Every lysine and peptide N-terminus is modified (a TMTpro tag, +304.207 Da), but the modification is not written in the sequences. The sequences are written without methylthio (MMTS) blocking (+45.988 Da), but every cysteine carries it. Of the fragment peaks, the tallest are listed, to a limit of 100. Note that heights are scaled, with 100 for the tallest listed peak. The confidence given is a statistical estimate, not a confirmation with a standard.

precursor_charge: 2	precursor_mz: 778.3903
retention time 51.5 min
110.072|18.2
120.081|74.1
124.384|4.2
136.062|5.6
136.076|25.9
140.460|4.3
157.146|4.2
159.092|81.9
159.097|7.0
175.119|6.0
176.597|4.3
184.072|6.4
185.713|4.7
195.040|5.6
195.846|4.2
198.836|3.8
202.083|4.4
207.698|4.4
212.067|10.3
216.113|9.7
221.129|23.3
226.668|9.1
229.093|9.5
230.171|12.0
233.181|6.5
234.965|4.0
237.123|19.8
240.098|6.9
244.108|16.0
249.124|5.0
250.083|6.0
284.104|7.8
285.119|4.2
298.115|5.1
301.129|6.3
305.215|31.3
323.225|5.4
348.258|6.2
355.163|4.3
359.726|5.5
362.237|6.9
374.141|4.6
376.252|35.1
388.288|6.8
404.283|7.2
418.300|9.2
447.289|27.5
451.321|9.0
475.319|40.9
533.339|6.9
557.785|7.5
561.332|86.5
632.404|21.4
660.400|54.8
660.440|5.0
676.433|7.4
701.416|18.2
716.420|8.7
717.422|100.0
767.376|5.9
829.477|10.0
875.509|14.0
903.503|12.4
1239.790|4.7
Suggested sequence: AANVGWNNSTFA (near certain)
Chemical formula: C63[13C]7H103N17[15N]2O21
Monoisotopic mass: 1554.7751 Da
Precursor error: -5.8 ppm
Source protein: Macrophage migration inhibitory factor (MIF, P14174)
Organism: Homo sapiens
Precursor neutral mass: 1554.766 Da
Termini: one end was not made by the enzyme
Residues the ladder does not order: N7-T10, F11-A12
Peak annotations: 120.081: immonium F | 159.092: immonium W | 184.072: internal-NS-H2O | 202.083: internal-NS | 216.113: internal-GW-CO | 221.129: internal-TF-CO | 229.093: internal-NN | 237.123: y2+ | 244.108: internal-GW | 249.124: internal-TF | 301.129: internal-WN | 305.215: intact tag | 348.258: a1+ | 376.252: b1+ | 447.289: b2+ | 533.339: a3+ | 561.332: b3+ | 632.404: a4+ | 660.400: b4+ | 717.422: b5+ | 875.509: a6+ | 903.503: b6+

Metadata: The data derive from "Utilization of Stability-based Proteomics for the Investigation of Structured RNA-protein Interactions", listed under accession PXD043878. The sample was prepared from Homo sapiens. Experimental condition: strain: LNCaP; material: nuclear lysate. Digest: trypsin. Instrument and fragmentation method: Orbitrap Exploris 480, HCD.